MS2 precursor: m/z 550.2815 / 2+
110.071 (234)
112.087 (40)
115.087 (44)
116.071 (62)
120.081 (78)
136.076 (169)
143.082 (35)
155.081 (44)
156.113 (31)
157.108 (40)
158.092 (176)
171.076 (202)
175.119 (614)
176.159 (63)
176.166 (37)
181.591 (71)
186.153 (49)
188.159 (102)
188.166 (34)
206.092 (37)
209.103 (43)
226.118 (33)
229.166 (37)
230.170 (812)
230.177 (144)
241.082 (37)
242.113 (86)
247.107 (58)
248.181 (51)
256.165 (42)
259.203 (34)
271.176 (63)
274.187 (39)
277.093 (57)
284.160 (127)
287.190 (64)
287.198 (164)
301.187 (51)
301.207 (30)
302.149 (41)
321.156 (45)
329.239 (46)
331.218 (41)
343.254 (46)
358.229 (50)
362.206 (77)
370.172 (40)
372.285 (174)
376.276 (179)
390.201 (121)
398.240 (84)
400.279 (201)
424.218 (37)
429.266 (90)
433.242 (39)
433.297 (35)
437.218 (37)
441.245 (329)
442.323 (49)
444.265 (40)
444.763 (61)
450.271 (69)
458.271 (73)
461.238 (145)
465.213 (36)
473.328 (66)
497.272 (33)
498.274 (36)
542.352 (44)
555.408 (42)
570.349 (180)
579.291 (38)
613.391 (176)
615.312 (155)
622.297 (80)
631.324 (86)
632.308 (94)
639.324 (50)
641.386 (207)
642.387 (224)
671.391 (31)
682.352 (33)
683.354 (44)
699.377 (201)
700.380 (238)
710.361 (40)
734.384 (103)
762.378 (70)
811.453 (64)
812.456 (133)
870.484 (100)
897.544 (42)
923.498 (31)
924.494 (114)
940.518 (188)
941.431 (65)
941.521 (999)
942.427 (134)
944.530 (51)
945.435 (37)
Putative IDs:
1) (tmt)-C(cam)APGFYR: confident
Modified residues: a TMT 6/10/11-plex tag on the N-terminus and carbamidomethylation on C1; Elemental formula: C47[13C]4H75N12[15N]O12S; Monoisotopic mass: 1098.5483 Da; Intensity explained: 27%; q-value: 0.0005
Annotation: {"175.119": "y(1)", "639.324": "y(5)", "710.361": "y(6)", "390.201": "b(1)", "461.238": "b(2)", "615.312": "b(4)", "762.378": "b(5)", "157.108": "y(1)-H2O", "158.092": "y(1)-NH3", "321.156": "y(2)-NH3", "622.297": "y(5)-NH3", "362.206": "a(1)", "433.242": "a(2)", "734.384": "a(5)", "112.087": "Imm-R-NH3", "120.081": "Imm-F", "136.076": "Imm-Y", "230.170": "tag ion"}

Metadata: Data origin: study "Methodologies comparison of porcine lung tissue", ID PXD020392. Source species: Sus scrofa domesticus. Sample conditions: material: lung tissue; tmt mix: control and hydrogen sulfide inhalation lung samples; fraction: fraction 4. Enzyme: trypsin. Spectra were acquired by HCD fragmentation; the instrument was Orbitrap Fusion Lumos.